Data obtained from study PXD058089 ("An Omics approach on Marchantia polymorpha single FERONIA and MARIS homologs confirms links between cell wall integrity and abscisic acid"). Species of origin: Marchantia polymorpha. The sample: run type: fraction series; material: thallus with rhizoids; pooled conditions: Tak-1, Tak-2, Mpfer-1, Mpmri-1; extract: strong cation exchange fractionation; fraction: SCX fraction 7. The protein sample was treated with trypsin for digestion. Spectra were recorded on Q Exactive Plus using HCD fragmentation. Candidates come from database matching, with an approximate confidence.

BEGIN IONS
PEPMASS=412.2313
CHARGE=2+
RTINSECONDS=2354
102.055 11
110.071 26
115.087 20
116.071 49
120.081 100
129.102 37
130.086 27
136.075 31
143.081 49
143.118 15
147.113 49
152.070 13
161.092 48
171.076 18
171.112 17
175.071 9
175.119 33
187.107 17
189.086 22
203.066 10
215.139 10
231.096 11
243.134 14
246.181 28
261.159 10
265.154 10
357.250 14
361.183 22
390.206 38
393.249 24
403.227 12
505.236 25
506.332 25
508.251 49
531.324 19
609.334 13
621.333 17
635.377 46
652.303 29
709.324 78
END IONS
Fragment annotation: y1 +K = 147.113 | y2 +V = 246.181 | y3 +F = 393.249 | y4 +I = 506.332 | y5 +E = 635.377 | b2 +ST = 189.086 | y1-H2O = 129.102 | y1-NH3 = 130.086 | b2-H2O = 171.076 | a2 = 161.092 | prec-H2O++ = 403.227 | E immonium = 102.055 | F immonium = 120.081
What it could be: {"STEIFVK": "99%"}
Modifications: none
Calculated monoisotopic mass: 822.4487 Da
Mass error: -0.8 ppm
Share of listed intensity explained: 41%
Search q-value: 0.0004